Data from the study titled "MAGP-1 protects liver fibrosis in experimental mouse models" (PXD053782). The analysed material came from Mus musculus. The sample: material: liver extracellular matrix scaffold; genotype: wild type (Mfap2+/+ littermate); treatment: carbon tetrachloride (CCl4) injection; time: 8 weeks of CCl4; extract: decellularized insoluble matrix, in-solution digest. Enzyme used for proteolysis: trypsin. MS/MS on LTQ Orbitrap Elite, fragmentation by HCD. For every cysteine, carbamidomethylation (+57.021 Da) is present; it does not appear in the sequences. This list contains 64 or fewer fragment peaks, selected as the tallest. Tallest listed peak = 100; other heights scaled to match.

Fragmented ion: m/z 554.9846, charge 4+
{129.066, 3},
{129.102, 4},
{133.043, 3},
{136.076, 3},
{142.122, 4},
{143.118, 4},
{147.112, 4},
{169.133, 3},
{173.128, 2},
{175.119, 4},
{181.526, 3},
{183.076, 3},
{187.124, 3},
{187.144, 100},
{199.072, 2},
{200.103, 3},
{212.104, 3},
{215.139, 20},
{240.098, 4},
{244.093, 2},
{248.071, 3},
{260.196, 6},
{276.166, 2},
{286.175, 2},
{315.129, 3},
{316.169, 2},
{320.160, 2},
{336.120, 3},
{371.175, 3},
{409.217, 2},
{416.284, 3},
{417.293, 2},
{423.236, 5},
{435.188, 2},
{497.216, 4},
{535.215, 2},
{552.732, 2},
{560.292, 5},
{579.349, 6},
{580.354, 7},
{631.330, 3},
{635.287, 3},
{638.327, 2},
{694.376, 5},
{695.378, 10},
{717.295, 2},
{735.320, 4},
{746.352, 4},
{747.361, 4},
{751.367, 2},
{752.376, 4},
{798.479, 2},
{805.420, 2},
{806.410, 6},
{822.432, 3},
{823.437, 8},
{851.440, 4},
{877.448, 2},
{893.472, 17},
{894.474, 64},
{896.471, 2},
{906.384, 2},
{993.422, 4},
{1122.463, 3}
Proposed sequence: CPIGYSGLSCESCDAHFTR
Confidence in the match: highly likely
Mods: only the fixed ones | Molecular formula: C91H137N27O32S3 | Precursor mass error: +0.4 ppm | Cleavages seen: 11 of 18 | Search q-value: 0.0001 | Residues the ladder does not order: C1-I3, G4-G7, L8-C10
Labelled peaks: a1 at 133.043, imm(Y) at 136.076, y1 at 175.119, y2 at 276.166, y5++ at 316.169, b3 at 371.175, y3 at 423.236, y8++ at 497.216, y9-H2O++ at 552.732, y4 at 560.292, y5 at 631.330, b7-H2O at 717.295, b7 at 735.320, y6 at 746.352, y7 at 906.384, y8 at 993.422, y9 at 1122.463
Apparently also in the isolation window: TIAQDYGVLK/2 at m/z 554.31, with y1 at 147.112, b2 at 215.139, y2 at 260.196, b3 at 286.175, y4 at 416.284, y5 at 579.349, y6 at 694.376, y7 at 822.432, y8 at 893.472